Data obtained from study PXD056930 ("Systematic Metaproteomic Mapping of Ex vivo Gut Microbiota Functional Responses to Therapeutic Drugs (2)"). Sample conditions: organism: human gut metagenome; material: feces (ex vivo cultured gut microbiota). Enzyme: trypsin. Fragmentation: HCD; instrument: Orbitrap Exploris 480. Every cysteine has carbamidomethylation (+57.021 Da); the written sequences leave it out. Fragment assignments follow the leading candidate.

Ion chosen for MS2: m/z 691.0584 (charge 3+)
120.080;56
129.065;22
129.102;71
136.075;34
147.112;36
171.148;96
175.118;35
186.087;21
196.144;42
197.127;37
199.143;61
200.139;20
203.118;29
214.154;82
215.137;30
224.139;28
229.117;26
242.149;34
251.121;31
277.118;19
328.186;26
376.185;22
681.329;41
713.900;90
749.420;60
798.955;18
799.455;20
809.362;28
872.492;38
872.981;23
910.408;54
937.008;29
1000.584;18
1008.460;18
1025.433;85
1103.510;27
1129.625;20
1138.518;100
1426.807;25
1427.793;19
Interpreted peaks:
| m/z | ion |
|---|---|
| 175.118 | y1 +R |
| 872.492 | y8 |
| 1000.584 | y9 +K |
| 1129.625 | y10 +E |
| 1426.807 | y13 +PSI |
| 713.900 | y13^2 |
| 749.420 | y14^2 +A |
| 798.955 | y15^2 +V |
| 937.008 | y17^2 +EF |
| 199.143 | b2 +VV |
| 328.186 | b3 +E |
| 171.148 | a2 |
| 376.185 | int. VEF |
| 120.080 | Imm-F |
| 799.455 | y15^2 isotope |
Proposed peptides:
#1 VVEFVAPSIEKEQAAVAKR - 99%
Modifications: none
Molecular formula: C93H155N25O28
Error: +2.9 ppm
Intensity explained: 39%
Measured neutral mass: 2070.153 Da
Order not fixed by the main ion series: P7-I9, E12-K18
Likely co-fragmented peptide: QIIDTCLEMTR [z=2] - b2 242.149, y6 809.362, y7 910.408, y8 1025.433, y9 1138.518